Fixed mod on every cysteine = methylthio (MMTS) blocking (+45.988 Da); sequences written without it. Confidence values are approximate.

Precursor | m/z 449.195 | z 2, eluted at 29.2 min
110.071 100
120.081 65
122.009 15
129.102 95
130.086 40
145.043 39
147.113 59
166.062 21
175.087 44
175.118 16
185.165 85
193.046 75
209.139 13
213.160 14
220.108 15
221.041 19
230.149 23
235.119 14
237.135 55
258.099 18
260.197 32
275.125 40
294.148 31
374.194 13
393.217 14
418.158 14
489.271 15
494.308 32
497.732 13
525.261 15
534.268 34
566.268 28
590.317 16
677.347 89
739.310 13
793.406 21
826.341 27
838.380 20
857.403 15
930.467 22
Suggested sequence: ACSTNDLK
Match confidence: secure
Runners-up: n/a
PTMs: only the fixed ones
Elemental formula: C34H60N10O14S2
Calculated monoisotopic mass: 896.3732 Da
Source protein: Poly [ADP-ribose] polymerase 1 (Parp1, P27008)
Organism: Rattus norvegicus
Precursor neutral mass: 896.375 Da
Order not fixed by the main ion series: N5-D6
Annotation:
- 129.102: y1-H2O
- 130.086: y1-NH3
- 147.113: y1
- 193.046: a2
- 221.041: b2
- 260.197: y2
- 418.158: STND internal
- 489.271: y4
- 590.317: y5
- 677.347: y6
- 826.341: y7

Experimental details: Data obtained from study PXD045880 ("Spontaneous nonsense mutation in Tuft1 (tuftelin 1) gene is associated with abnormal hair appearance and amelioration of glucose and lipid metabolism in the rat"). Sample origin: Rattus norvegicus. The study asks how a spontaneous nonsense mutation in the Tuft1 gene, found in the BXH6 recombinant inbred rat strain, affects glucose and lipid metabolism. Liver proteomes of four wild-type and four Tuft1 mutant BXH6 rats were compared by label-free DDA proteomics. Proteins were proteolysed with trypsin. The spectra come from Orbitrap Exploris 480, and fragmentation was by HCD.